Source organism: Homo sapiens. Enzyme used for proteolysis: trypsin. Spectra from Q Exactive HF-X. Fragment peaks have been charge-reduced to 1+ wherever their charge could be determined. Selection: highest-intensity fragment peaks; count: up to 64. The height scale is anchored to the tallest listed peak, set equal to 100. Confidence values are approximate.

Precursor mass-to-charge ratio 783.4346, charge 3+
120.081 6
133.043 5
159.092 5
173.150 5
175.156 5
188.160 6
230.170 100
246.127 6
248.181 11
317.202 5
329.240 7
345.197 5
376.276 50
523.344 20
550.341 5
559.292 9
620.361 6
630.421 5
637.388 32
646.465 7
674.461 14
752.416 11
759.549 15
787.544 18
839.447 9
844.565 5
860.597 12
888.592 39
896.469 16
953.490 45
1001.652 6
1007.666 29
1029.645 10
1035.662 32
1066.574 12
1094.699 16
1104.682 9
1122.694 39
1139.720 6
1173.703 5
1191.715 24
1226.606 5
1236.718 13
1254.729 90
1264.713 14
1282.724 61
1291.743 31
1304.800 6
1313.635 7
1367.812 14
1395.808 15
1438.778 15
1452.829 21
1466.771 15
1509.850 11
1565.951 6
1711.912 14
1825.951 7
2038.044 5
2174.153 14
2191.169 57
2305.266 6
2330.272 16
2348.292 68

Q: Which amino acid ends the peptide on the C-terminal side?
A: Lysine (K)

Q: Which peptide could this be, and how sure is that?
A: [TMT6plex]-SK[TMT6plex]LTFSC[Carbamidomethyl]LGGSDNFK[TMT6plex]
Certainty: confident, 99%

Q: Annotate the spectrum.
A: 120.081: imm. F, 133.043: imm. C(cam), 230.170: tag ion, 317.202: b1, 376.276: y1, 523.344: y2, 620.361: y3-NH3, 637.388: y3, 646.465: a2, 674.461: b2, 752.416: y4, 759.549: a3, 787.544: b3, 839.447: y5, 860.597: a4, 888.592: b4, 896.469: y6, 953.490: y7, 1007.666: a5, 1035.662: b5, 1066.574: y8, 1094.699: a6, 1104.682: b6-H2O, 1122.694: b6, 1226.606: y9, 1254.729: a7, 1264.713: b7-H2O, 1282.724: b7, 1313.635: y10, 1367.812: a8, 1395.808: b8, 1452.829: b9, 1509.850: b10, 1711.912: b12, 1825.951: b13, 2348.292: parent

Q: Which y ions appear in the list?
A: y1, y2, y3, y4, y5, y6, y7, y8, y9 and y10.

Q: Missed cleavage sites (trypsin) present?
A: 1, C-terminal to K2.

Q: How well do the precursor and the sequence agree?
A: The calculated m/z is 783.4344, so the error is +0.2 ppm.